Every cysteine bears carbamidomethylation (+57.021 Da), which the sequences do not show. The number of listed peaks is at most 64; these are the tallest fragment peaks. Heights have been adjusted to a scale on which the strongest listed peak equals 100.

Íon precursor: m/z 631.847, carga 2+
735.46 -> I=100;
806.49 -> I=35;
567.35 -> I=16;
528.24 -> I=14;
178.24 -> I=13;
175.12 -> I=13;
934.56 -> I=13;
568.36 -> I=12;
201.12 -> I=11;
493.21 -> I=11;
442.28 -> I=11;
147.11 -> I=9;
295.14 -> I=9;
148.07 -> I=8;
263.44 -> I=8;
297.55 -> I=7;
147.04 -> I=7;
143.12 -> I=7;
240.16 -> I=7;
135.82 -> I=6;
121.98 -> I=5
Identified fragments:
m/z 175.12: y1+ +R
m/z 442.28: y4+ +PAV
m/z 735.46: y7+ +PPV
m/z 806.49: y8+ +A
m/z 934.56: y9+ +Q
m/z 528.24: b6+
Putative peptide: SGPSQAPPVPAVR
Chance of being right: 90%
PTMs: none | Bond coverage: 5 of 12 | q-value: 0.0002 | From protein: protein kinase C (pkn-1, A0A4V0ILM7) | Species: Caenorhabditis elegans | Measured neutral mass: 1261.679 Da

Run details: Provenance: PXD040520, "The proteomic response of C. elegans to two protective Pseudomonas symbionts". The sample is from Caenorhabditis elegans. Conditions of this sample: material: whole body; genotype: wild type; treatment: Pseudomonas lurida MYb11; time: 12 h post L4 (young adult); medium: peptone-free medium plates. Proteins were subjected to digestion with trypsin. Recorded with HCD fragmentation (instrument: Orbitrap Fusion Lumos).